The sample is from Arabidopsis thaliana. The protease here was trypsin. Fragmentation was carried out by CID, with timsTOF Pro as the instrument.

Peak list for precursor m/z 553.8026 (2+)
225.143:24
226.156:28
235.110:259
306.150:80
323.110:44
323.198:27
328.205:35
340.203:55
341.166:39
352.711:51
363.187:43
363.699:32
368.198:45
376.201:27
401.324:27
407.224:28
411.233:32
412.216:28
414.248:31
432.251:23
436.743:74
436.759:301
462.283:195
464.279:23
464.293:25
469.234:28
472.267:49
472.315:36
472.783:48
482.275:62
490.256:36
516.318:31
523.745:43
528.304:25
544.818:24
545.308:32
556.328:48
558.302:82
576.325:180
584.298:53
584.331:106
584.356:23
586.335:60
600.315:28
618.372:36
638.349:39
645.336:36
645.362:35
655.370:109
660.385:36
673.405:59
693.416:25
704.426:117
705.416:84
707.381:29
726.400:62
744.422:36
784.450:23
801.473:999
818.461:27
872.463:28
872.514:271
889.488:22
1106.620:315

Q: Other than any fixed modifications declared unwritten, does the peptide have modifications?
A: No reportable modification.

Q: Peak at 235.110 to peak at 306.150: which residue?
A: A residue mass of 71.037, that of alanine (A), matches the observed gap of 71.040.

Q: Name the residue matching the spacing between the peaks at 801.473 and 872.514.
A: Gap: 71.041 | Match: alanine (A) | Residue mass: 71.037

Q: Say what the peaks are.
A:
462.283  y4
576.325  y5 +N
704.426  y6 +K
352.711  y6^2
801.473  y7 +P
872.514  y8 +A
436.759  y8^2
472.267  y9^2 +A
235.110  b2 +YA
306.150  b3 +A
645.336  b6 +PKN
784.450  y7-NH3
363.187  b7-NH3^2
545.308  p-NH3^2
1106.620  p
226.156  internal PK
340.203  internal PKN
584.331  internal PKNPF
655.370  internal PKNPFA

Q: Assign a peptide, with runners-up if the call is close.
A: YAAPKNPFAK - 99%